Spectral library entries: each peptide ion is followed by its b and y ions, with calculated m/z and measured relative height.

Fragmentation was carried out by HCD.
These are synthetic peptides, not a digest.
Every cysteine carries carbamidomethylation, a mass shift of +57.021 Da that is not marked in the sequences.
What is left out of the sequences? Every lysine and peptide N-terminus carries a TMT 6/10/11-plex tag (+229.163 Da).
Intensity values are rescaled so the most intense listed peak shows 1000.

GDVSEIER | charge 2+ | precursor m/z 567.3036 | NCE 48
175.1190: I = 1000 [y1]
287.1917: I = 80 [b1]
304.1616: I = 100 [y2]
317.1638: I = 20 [y5 2+]
402.2186: I = 800 [b2]
417.2456: I = 210 [y3]
501.2870: I = 300 [b3]
546.2882: I = 30 [y4]
588.3190: I = 370 [b4]
633.3203: I = 60 [y5]
717.3616: I = 450 [b5]
732.3887: I = 390 [y6]
830.4457: I = 30 [b6]
847.4156: I = 20 [y7]

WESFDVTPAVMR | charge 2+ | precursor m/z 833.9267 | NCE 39
175.1190: I = 770 [y1]
306.1594: I = 140 [y2]
405.2278: I = 80 [y3]
416.2495: I = 530 [b1]
476.2650: I = 40 [y4]
545.2921: I = 520 [b2]
573.3177: I = 420 [y5]
632.3242: I = 270 [b3]
674.3654: I = 160 [y6]
773.4338: I = 990 [y7]
779.3926: I = 150 [b4]
888.4608: I = 140 [y8]
894.4195: I = 1000 [b5]
993.4879: I = 320 [b6]
1035.5292: I = 100 [y9]
1094.5356: I = 300 [b7]
1122.5612: I = 320 [y10]
1191.5884: I = 10 [b8]
1251.6038: I = 210 [y11]
1262.6255: I = 80 [b9]
1361.6938: I = 30 [b10]
1492.7344: I = 60 [b11]

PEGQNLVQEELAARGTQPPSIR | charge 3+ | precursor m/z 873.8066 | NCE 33
175.1190: I = 600 [y1]
456.2656: I = 400 [b2]
569.3406: I = 400 [y5]
633.8675: I = 600 [y12 2+]
698.3888: I = 400 [y13 2+]
855.4683: I = 400 [y8]
868.4726: I = 1000 [b6]
967.5410: I = 200 [b7]
1026.0396: I = 400 [b17 2+]
1082.5771: I = 400 [y20 2+]
1223.1504: I = 200 [b21 2+]

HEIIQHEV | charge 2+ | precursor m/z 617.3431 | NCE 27
361.7236: I = 20 [b4 2+]
384.1878: I = 230 [y3]
425.7528: I = 90 [b5 2+]
494.2823: I = 410 [b6 2+]
496.2717: I = 60 [b2]
512.2463: I = 40 [y4]
558.8036: I = 1000 [b7 2+]
609.3558: I = 100 [b3]
625.3304: I = 20 [y5]
722.4398: I = 150 [b4]
738.4145: I = 20 [y6]
850.4984: I = 390 [b5]
867.4570: I = 20 [y7]
987.5573: I = 40 [b6]

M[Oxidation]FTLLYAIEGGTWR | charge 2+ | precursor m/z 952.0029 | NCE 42
175.1190: I = 910 [y1]
361.1983: I = 240 [y2]
377.2056: I = 220 [b1]
445.2299: I = 50 [y8 2+]
462.2459: I = 70 [y3]
519.2674: I = 90 [y4]
524.2740: I = 70 [b2]
576.2889: I = 1000 [y5]
625.3217: I = 130 [b3]
705.3315: I = 150 [y6]
738.4058: I = 160 [b4]
818.4155: I = 150 [y7]
851.4898: I = 150 [b5]
889.4526: I = 220 [y8]
1052.5160: I = 270 [y9]
1165.6000: I = 220 [y10]
1278.6841: I = 300 [y11]
1379.7318: I = 110 [y12]
1526.8002: I = 150 [y13]

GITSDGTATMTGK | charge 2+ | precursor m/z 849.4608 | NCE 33
287.1917: I = 280 [b1]
376.2757: I = 200 [y1]
400.2757: I = 420 [b2]
433.2972: I = 350 [y2]
501.3234: I = 250 [b3]
534.3448: I = 280 [y3]
588.3555: I = 90 [b4]
665.3854: I = 200 [y4]
703.3824: I = 1000 [b5]
760.4039: I = 100 [b6]
766.4330: I = 240 [y5]
837.4702: I = 190 [y6]
861.4515: I = 180 [b7]
932.4886: I = 160 [b8]
938.5178: I = 80 [y7]
995.5393: I = 680 [y8]
1033.5364: I = 130 [b9]
1110.5663: I = 110 [y9]
1164.5768: I = 90 [b10]
1197.5983: I = 140 [y10]
1265.6245: I = 60 [b11]
1298.6460: I = 160 [y11]
1411.7300: I = 30 [y12]

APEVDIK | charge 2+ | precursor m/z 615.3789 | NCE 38
301.2073: I = 1000 [b1]
376.2757: I = 340 [y1]
398.2601: I = 20 [b2]
465.2789: I = 40 [y6 2+]
489.3598: I = 490 [y2]
527.3027: I = 100 [b3]
604.3867: I = 110 [y3]
626.3711: I = 40 [b4]
703.4551: I = 80 [y4]
741.3980: I = 180 [b5]
832.4977: I = 30 [y5]
854.4821: I = 20 [b6]
929.5505: I = 270 [y6]

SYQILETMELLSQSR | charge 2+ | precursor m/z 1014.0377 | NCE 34
175.1190: I = 360 [y1]
262.1510: I = 90 [y2]
317.2022: I = 580 [b1]
390.2096: I = 90 [y3]
477.2416: I = 270 [y4]
480.2656: I = 500 [b2]
590.3256: I = 190 [y5]
608.3242: I = 1000 [b3]
653.8372: I = 40 [y11 2+]
703.4097: I = 350 [y6]
721.4082: I = 690 [b4]
832.4523: I = 100 [y7]
834.4922: I = 470 [b5]
963.5349: I = 560 [b6]
1064.5405: I = 470 [y9]
1193.5830: I = 270 [y10]
1306.6671: I = 370 [y11]
1324.6656: I = 180 [b9]
1419.7512: I = 190 [y12]
1437.7496: I = 60 [b10]
1547.8098: I = 50 [y13]
1710.8730: I = 40 [y14]

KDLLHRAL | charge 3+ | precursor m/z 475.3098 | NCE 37
132.1019: I = 50 [y1]
203.1390: I = 40 [y2]
248.6532: I = 20 [y4 2+]
294.2177: I = 60 [b1 2+]
351.7312: I = 1000 [b2 2+]
359.2401: I = 80 [y3]
408.2732: I = 450 [b3 2+]
464.8152: I = 450 [b4 2+]
496.2990: I = 160 [y4]
533.3447: I = 370 [b5 2+]
609.3831: I = 160 [y5]
702.4550: I = 20 [b2]
722.4672: I = 350 [y6]
815.5391: I = 20 [b3]
837.4941: I = 70 [y7]
928.6232: I = 40 [b4]

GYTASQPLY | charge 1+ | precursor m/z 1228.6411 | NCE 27
287.1917: I = 20 [b1]
295.1652: I = 10 [y2]
392.2180: I = 50 [y3]
450.2550: I = 70 [b2]
520.2766: I = 10 [y4]
551.3027: I = 130 [b3]
622.3398: I = 210 [b4]
709.3718: I = 290 [b5]
837.4304: I = 1000 [b6]
934.4832: I = 40 [b7]
1047.5673: I = 170 [b8]

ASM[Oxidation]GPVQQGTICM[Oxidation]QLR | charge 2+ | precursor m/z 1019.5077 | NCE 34
175.1190: I = 667 [y1]
288.2030: I = 111 [y2]
301.2073: I = 1000 [b1]
388.2393: I = 778 [b2]
416.2616: I = 222 [y3]
535.2748: I = 333 [b3]
592.2962: I = 333 [b4]
723.3276: I = 111 [y5]
788.4174: I = 222 [b6]
916.4760: I = 222 [b7]
994.4808: I = 222 [y8]
1044.5345: I = 111 [b8]
1122.5394: I = 111 [y9]
1315.6877: I = 111 [b11]

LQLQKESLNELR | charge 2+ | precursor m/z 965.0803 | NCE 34
175.1190: I = 720 [y1]
288.2030: I = 1000 [y2]
343.2543: I = 630 [b1]
417.2456: I = 90 [y3]
471.3128: I = 620 [b2]
531.2885: I = 100 [y4]
584.3969: I = 270 [b3]
599.8817: I = 80 [b6 2+]
609.3562: I = 70 [y8 2+]
643.3976: I = 90 [b7 2+]
644.3726: I = 90 [y5]
673.3855: I = 70 [y9 2+]
699.9397: I = 70 [b8 2+]
712.4555: I = 190 [b4]
729.9275: I = 120 [y10 2+]
731.4046: I = 490 [y6]
756.9611: I = 160 [b9 2+]
793.9568: I = 220 [y11 2+]
821.4824: I = 410 [b10 2+]
860.4472: I = 190 [y7]
878.0245: I = 390 [b11 2+]
1069.7134: I = 140 [b5]
1198.7560: I = 200 [b6]
1217.7051: I = 90 [y8]
1285.7880: I = 50 [b7]
1345.7637: I = 150 [y9]
1458.8478: I = 130 [y10]
1512.9150: I = 40 [b9]
1586.9064: I = 150 [y11]
1641.9576: I = 120 [b10]
1755.0416: I = 90 [b11]

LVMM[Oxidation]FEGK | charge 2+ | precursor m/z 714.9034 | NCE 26
343.2543: I = 1000 [b1]
376.2757: I = 150 [y1]
433.2972: I = 570 [y2]
442.3227: I = 870 [b2]
562.3398: I = 250 [y3]
573.3632: I = 470 [b3]
709.4082: I = 440 [y4]
720.3986: I = 220 [b4]
856.4436: I = 220 [y5]
867.4670: I = 130 [b5]
987.4841: I = 510 [y6]
996.5096: I = 260 [b6]
1053.5310: I = 50 [b7]
1086.5525: I = 550 [y7]